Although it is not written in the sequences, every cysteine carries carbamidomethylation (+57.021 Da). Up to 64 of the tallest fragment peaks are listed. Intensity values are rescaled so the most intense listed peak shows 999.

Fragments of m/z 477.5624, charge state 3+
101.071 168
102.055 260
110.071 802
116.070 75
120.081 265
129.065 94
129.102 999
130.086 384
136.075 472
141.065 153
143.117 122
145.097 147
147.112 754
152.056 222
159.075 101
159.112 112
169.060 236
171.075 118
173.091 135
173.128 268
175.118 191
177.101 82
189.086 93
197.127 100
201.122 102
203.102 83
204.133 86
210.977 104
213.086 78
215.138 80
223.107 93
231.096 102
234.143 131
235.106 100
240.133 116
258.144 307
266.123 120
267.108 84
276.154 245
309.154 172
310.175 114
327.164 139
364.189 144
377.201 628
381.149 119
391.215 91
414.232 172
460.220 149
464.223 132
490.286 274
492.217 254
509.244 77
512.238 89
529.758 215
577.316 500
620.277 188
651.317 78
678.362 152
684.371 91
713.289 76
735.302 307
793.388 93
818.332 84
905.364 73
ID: EGSVHQDTSLTEK - high
Formula: C58H95N17O25; Monoisotopic mass: 1429.6685 Da; Intensity explained: 65%; Cleavages seen: 9 of 12; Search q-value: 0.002; Stretches of unproven order: G2-V4, H5-Q6
What each peak is:
  101.071 imm Q
  102.055 a_1
  110.071 imm H
  129.102 y_1-H2O
  130.086 y_1-NH3
  147.112 y_1
  159.075 a_2
  169.060 b_2-H2O
  171.075 int(TS-H2O)
  173.128 int(SL-CO)
  189.086 int(TS)
  197.127 int(LT-H2O)
  201.122 int(SL)
  203.102 int(TE-CO)
  213.086 int(TE-H2O)
  215.138 int(LT)
  231.096 int(TE)
  258.144 y_2-H2O
  266.123 int(HQ)
  276.154 y_2
  377.201 y_3
  381.149 int(HQD)
  490.286 y_4
  492.217 b_5-H2O
  529.758 y_9++
  577.316 y_5
  620.277 b_6-H2O
  651.317 y_12++
  678.362 y_6
  735.302 b_7-H2O
  793.388 y_7

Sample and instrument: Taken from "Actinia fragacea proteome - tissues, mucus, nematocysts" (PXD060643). The sample under study is from Actinia fragacea. The sample: extract: SDT buffer protein extract, trypsin digest. Cleavage enzyme: trypsin. Note that the data were acquired on Q Exactive HF with HCD fragmentation.